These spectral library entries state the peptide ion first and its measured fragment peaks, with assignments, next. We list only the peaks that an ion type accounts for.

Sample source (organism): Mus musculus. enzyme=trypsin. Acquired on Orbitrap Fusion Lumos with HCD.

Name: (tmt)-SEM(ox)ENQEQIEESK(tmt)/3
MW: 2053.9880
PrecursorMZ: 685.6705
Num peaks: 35
230.170 21 tag ion
240.098 10 int QE-H2O
258.109 8 int QE
317.202 5 b1
376.276 28 y1
418.250 4 a2
446.245 24 b2
463.308 60 y2
529.282 11 b3-CH4SO
574.340 10 y3-H2O
575.270 4 b3-H2O
592.351 61 y3
593.281 35 b3
658.325 13 b4-CH4SO
694.328 7 a4
703.383 22 y4-H2O
721.393 100 y4
722.323 34 b4
772.368 17 b5-CH4SO
808.370 5 a5
834.477 44 y5
836.366 34 b5
900.426 15 b6-CH4SO
936.430 6 a6
944.524 5 y6-H2O
945.510 10 y6-NH3
962.536 14 y6
964.424 23 b6
1029.468 18 b7-CH4SO
1065.473 5 a7
1091.578 6 y7
1093.467 28 b7
1157.527 14 b8-CH4SO
1193.530 4 a8
1221.526 16 b8
Est. probability: 99%

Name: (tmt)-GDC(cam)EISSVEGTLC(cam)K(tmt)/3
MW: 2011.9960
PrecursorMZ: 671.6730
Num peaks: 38
159.113 4 int SV-CO
183.113 2 int IS-H2O
187.108 2 int SV
201.123 2 int IS
229.118 2 int VE
230.170 13 tag ion
268.657 2 y2^2+
325.199 2 y3^2+
376.276 24 y1
402.219 10 b2
534.255 3 a3
536.307 75 y2
562.249 16 b3
649.390 20 y3
663.297 15 a4
691.292 100 b4
750.438 9 y4
776.381 10 a5
789.449 8 y5-H2O
804.376 27 b5
807.459 27 y5
863.412 3 a6
873.397 13 b6-H2O
891.407 18 b6
918.491 11 y6-H2O
936.501 18 y6
950.444 8 a7
960.428 46 b7-H2O
978.439 25 b7
1035.570 2 y7
1049.513 4 a8
1059.497 5 b8-H2O
1077.507 8 b8
1122.602 2 y8
1206.550 6 b9
1209.631 2 y9
1263.572 3 b10
1346.608 6 b11-H2O
Est. probability: 99%

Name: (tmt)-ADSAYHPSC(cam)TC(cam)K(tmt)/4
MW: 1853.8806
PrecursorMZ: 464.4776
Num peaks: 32
133.043 20 immonium C(cam)
136.076 11 immonium Y
157.097 6 int PS-CO
185.092 6 int PS
230.170 39 tag ion
235.119 8 int HP
268.657 3 y2^2+
273.135 3 int YH-CO
273.213 5 a1
301.130 10 int YH
301.207 6 b1
376.276 100 y1
416.235 27 b2
437.717 17 b6^2+
475.271 4 a3
485.256 7 b3-H2O
503.267 28 b3
519.281 5 y2-NH3
520.754 7 b8-H2O^2+
521.256 8 b8-H2O^2+ isotope
529.762 6 b8^2+
530.261 8 b8^2+ isotope
536.307 41 y2
546.309 9 a4
574.304 47 b4
600.769 3 b9-H2O^2+
637.353 4 y3
709.372 18 a5
719.356 3 b5-H2O
737.367 88 b5
846.431 12 a6
874.426 24 b6
Est. probability: 99%